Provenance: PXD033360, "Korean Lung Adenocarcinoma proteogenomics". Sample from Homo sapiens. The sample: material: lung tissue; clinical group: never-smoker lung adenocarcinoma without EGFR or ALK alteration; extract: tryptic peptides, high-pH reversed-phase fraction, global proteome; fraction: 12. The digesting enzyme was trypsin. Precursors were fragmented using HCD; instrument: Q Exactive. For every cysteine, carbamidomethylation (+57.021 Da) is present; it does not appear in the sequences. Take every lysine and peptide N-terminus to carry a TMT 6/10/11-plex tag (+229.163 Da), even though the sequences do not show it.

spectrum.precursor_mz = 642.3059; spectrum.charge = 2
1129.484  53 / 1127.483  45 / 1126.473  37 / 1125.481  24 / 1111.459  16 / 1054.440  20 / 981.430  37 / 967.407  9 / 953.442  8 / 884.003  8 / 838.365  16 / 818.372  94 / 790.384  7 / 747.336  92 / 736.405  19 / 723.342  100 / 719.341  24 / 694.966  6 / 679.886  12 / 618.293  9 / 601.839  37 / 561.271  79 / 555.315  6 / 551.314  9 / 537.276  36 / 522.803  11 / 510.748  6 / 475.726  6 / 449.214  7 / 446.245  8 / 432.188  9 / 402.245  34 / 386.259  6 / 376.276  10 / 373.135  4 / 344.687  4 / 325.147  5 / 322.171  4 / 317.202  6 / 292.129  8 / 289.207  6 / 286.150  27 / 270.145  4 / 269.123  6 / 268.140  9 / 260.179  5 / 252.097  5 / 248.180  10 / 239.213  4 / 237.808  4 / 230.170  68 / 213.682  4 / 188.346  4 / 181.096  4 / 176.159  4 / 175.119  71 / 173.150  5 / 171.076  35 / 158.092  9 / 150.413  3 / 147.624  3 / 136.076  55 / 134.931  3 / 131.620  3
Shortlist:
  SEN(deam)GEAYQR - almost certain, 99%
Mods: deamidation on N3 | Molecular formula: C50[13C]4H83N14[15N]O21 | Calculated monoisotopic mass: 1282.5992 Da | Precursor error: -1.6 ppm | Explained intensity: 61% | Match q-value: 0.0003 | Protein match: Zinc transporter ZIP11 (SLC39A11, Q8N1S5) | Taxon: Homo sapiens | Observed mass: 1282.597 Da
Peak labels:
| m/z | ion |
|---|---|
| 175.119 | y1 |
| 537.276 | y4 |
| 723.342 | y6 |
| 838.365 | y7 |
| 967.407 | y8 |
| 317.202 | b1 |
| 446.245 | b2 |
| 561.271 | b3 |
| 618.293 | b4 |
| 747.336 | b5 |
| 818.372 | b6 |
| 981.430 | b7 |
| 158.092 | y1-NH3 |
| 286.150 | y2-NH3 |
| 449.214 | y3-NH3 |
| 325.147 | y5-NH3++ |
| 289.207 | a1 |
| 719.341 | a5 |
| 953.442 | a7 |
| 292.129 | internal YQ |
| 373.135 | internal N(deam)GEA |
| 136.076 | immonium Y |
| 230.170 | tag ion |